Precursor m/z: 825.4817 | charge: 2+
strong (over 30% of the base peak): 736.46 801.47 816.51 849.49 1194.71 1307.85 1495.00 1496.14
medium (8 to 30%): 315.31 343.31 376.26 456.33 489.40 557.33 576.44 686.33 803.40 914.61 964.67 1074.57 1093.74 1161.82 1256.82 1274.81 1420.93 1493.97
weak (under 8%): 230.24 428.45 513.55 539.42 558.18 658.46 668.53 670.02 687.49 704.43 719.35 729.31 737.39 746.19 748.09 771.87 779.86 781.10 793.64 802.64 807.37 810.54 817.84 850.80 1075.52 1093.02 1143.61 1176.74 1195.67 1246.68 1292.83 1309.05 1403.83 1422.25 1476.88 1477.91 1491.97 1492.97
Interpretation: (+229.16)-LLTEDLC(+57.02)SLK(+229.16) (confidence 99%)
Molecular formula: C67[13C]8H130N14[15N]2O22S | Theoretical neutral mass: 1648.9475 Da | Intensity explained: 76% | Bond coverage: 9 of 9 | Observed mass: 1648.949 Da | Residues the ladder does not order: none
Peak annotations:
315.31  a1+
343.31  b1+
376.26  y1+
428.45  a2+
456.33  b2+
489.40  y2+
539.42  b3-H2O+
557.33  b3+
558.18  b3+ iso1
576.44  y3+
658.46  a4+
668.53  b4-H2O+
686.33  b4+
687.49  b4+ iso1
719.35  y4-NH3+
736.46  y4+
737.39  y4+ iso1
801.47  b5+
802.64  b5+ iso1
816.51  parent-H2O++
849.49  y5+
914.61  b6+
964.67  y6+
1074.57  b7+
1093.74  y7+
1143.61  b8-H2O+
1161.82  b8+
1176.74  y8-H2O+
1194.71  y8+
1195.67  y8+ iso1
1246.68  a9+
1256.82  b9-H2O+
1274.81  b9+
1307.85  y9+

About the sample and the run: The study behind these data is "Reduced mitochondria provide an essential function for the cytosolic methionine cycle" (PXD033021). The material is from Paratrimastix pyriformis. Recorded for this sample: material: cells; tmt channels: differential centrifugation subcellular fractions (LOPIT). The protease here was trypsin. Instrument: Orbitrap Fusion (fragmentation by CID). Fragment masses are of low resolution, good to about 0.5 m/z.